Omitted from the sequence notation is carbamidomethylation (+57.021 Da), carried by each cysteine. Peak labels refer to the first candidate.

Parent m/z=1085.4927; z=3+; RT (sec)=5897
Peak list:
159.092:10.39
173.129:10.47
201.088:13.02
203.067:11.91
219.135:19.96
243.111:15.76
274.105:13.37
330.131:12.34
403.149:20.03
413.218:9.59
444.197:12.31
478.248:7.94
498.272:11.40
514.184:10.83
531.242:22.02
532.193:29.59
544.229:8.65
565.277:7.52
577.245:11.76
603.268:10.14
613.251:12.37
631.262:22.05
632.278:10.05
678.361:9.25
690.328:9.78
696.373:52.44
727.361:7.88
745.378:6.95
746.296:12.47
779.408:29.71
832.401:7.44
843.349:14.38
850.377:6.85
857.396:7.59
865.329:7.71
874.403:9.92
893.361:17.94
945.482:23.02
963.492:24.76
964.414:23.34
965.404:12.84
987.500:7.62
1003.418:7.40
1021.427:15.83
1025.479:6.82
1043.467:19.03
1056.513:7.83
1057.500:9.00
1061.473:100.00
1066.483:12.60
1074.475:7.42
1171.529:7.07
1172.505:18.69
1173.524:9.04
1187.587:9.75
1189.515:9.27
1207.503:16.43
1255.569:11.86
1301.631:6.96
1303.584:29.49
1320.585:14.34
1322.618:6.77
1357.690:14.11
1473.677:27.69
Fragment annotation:
219.135	y2
498.272	y5
696.373	y7
964.414	y9
1061.473	y10
531.242	y10++
1303.584	y12
1473.677	y14
203.067	b2
274.105	b3
403.149	b4
532.193	b5
631.262	b6
746.296	b7
893.361	b8
1021.427	b10
1207.503	b11
1320.585	b12
678.361	y7-H2O
779.408	y8-H3PO4
963.492	y10-H3PO4
1043.467	y10-H2O
1171.529	y11-H2O
1172.505	y11-NH3
514.184	b5-H2O
613.251	b6-H2O
1003.418	b10-H2O
603.268	a6
201.088	internal-AE
243.111	internal-NQ
330.131	internal-AEE
413.218	internal-GLNQ
478.248	internal-PTHAA
565.277	internal-PTHAAS
159.092	imm. W
Proposed peptides: {"SDAEEVDFAGWLCSTIGLNQPST[Phospho]PTHAASI": "strong", "SDAEEVDFAGWLCSTIGLNQPS[Phospho]TPTHAASI": "very weak"}
Same sequence; the site is what is uncertain.
Modified residues: phosphorylation on T23; Formula: C137H209N36O52PS; Calculated mass: 3253.4275 Da; Precursor error: +8.8 ppm; Share of listed intensity explained: 71%; Bond coverage: 17 of 29; Protein match: Dual specificity mitogen-activated protein kinase kinase 1 (Map2k1, P31938); Location: 364-393; Species: Mus musculus; Measured neutral mass: 3253.456 Da

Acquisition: The analysed material came from Mus musculus. The sample: strain: C57; material: sensorimotor cortex homogenate; treatment: alpha-synuclein preformed fibrils; time: 3 months post-injection; extract: phosphopeptide enrichment (PolyMAC). Protease: trypsin. Spectra were recorded on Orbitrap Fusion Lumos using HCD fragmentation.